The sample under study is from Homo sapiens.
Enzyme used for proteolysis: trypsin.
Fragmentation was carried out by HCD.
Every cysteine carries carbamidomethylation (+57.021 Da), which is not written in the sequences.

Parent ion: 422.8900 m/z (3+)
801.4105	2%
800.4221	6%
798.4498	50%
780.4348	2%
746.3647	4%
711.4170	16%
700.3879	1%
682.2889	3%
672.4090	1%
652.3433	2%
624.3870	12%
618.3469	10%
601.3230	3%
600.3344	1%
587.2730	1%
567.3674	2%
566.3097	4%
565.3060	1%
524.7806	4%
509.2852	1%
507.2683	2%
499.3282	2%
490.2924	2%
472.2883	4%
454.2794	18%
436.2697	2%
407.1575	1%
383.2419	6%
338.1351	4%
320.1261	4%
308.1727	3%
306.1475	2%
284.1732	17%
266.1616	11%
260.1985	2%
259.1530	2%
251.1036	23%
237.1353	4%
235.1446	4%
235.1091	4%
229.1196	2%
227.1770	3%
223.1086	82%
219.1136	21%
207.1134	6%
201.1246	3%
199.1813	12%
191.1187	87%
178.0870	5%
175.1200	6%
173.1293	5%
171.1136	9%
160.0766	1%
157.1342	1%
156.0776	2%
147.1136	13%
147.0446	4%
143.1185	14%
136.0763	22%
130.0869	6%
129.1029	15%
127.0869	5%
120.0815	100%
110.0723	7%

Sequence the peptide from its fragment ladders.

From precursor m/z 422.8900 and charge 3+, the neutral mass comes to 1265.648 Da.

y series, C-terminal residue first, counted from water plus a proton (19.018):
y1 147.1136: +128.0958 = K
y2 284.1732: +137.0596 = H
y3 383.2419: +99.0687 = V
y4 454.2794: +71.0375 = A
y5 567.3674: +113.0880 = L/I
y6 624.3870: +57.0196 = G
y7 711.4170: +87.0300 = S
y8 798.4498: +87.0328 = S
What is left from the last y ion to MH+: 468.21 = an unread stretch

Starting from a proton (1.007), the b series reads from the N-terminus:
b2 219.1136: +218.1063 = a gap (could be A + F, in either order)
b3 306.1475: +87.0339 = S

b 306.1475 plus y 798.4498 differs from the neutral mass plus two protons by 163.07 = Y

Partial sequence: [218.1063 Da]SYSSGLAVHK. I and L are not distinguished.

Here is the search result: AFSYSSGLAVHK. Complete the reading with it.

AF accounts for the 218.1063 gap (calc. 218.106).
Its calculated mass is 1265.640 Da, and the precursor gives 1265.648.

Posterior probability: 99%
Assigned peaks: y1 147.1136, y2 284.1732, y3 383.2419, y4 454.2794, y5 567.3674, y6 624.3870, y7 711.4170, y8 798.4498, y10^2 524.7806, b2 219.1136, b3 306.1475, y1-18 129.1029, y1-17 130.0869, y2-18 266.1616, y4-18 436.2697, y8-18 780.4348, b7-18 682.2889, a2 191.1187, int. GL-28 143.1185, int. GL 171.1136, int. FS-28 207.1134, int. SY-28 223.1086, int. FS 235.1091, int. VH 237.1353, int. SY 251.1036, int. AVH 308.1727, int. SYS-18 320.1261, int. SYS 338.1351, imm. H 110.0723, imm. F 120.0815, imm. Y 136.0763